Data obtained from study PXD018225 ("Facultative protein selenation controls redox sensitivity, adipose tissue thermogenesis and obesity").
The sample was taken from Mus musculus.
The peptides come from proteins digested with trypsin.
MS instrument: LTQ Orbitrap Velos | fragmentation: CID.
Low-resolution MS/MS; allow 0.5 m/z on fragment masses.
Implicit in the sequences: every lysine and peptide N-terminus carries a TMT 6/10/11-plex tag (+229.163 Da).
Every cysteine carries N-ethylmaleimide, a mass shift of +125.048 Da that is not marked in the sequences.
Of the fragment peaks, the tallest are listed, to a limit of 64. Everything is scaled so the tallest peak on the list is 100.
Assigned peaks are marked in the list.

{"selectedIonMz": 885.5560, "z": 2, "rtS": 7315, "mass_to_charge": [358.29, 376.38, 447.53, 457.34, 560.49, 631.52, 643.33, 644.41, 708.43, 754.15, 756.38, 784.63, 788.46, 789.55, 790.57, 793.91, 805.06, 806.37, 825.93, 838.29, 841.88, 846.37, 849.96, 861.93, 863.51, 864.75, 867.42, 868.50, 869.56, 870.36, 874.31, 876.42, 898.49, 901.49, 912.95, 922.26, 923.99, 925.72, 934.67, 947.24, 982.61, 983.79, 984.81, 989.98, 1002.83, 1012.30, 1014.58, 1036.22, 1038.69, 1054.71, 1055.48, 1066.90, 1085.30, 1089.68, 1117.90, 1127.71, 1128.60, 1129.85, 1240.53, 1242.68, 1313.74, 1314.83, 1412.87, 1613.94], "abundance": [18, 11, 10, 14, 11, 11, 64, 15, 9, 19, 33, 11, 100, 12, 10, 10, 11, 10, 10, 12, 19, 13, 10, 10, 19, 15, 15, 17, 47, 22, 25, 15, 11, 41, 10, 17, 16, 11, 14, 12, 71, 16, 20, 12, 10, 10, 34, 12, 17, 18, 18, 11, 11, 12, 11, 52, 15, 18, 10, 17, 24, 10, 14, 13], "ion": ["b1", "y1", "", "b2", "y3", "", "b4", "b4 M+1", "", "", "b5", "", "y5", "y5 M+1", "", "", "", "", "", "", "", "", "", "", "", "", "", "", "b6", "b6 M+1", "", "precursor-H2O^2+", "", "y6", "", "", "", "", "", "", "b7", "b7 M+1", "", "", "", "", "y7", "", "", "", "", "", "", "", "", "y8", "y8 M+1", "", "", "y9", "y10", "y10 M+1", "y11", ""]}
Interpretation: QVADIILPMLAK - near certain
Modifications: only the fixed ones
Calculated mass: 1769.0891 Da
Error: +4.7 ppm
Intensity explained: 54%
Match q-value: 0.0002
Protein: Huntingtin (Htt, P42859)
Protein positions: 1589-1600
Taxon: Mus musculus